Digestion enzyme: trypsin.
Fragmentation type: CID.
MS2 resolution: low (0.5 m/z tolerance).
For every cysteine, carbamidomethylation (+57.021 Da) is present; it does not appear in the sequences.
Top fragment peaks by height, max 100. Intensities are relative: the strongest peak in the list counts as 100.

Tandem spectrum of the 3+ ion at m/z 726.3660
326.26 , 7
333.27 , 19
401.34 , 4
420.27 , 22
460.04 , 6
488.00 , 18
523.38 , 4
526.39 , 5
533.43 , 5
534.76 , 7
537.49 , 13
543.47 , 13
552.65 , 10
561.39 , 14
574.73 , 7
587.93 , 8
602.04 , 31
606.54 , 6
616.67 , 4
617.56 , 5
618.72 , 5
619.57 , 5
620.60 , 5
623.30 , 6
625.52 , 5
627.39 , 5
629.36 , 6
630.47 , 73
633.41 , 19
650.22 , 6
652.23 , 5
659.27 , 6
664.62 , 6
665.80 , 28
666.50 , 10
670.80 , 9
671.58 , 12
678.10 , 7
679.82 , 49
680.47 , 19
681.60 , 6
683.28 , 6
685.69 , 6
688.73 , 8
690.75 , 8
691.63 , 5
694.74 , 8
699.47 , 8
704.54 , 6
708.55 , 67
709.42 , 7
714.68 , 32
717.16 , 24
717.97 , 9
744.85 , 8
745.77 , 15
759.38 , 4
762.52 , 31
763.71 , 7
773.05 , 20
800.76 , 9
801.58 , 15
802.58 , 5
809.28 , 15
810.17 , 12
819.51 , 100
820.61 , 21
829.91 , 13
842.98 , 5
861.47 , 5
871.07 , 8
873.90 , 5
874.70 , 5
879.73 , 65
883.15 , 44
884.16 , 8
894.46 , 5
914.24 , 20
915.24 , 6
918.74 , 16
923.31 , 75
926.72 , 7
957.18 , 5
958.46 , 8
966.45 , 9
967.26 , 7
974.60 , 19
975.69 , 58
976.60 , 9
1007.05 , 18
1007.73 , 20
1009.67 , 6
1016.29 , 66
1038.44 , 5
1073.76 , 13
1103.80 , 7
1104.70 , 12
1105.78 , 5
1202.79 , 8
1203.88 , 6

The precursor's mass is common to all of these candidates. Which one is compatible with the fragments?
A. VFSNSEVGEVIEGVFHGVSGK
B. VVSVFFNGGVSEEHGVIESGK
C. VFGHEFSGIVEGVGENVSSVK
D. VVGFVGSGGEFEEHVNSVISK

Answer: C
How many b and y ions match? 8 for A, 8 for B, 28 for C and 5 for D.

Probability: 99%
Assigned peaks: 333.27 (y3); 420.27 (y4); 488.00 (b9++); 537.49 (b10++); 602.04 (b11++); 630.47 (b12++); 633.41 (y6); 679.82 (b13++); 699.47 (b6-H2O or b14-H2O++); 708.55 (b14++); 762.52 (y7); 763.71 (y7 iso1); 773.05 (b15++); 819.51 (y8); 820.61 (y8 iso1); 829.91 (b16++); 861.47 (b8); 879.73 (b17++); 914.24 (b18-H2O++); 918.74 (y9); 923.31 (b18++); 966.45 (b19++ or y19++); 974.60 (b9); 975.69 (y10); 976.60 (y10 iso1); 1007.05 (b20-H2O++); 1016.29 (b20++); 1073.76 (b10); 1104.70 (y11); 1105.78 (y11 iso1); 1202.79 (b11)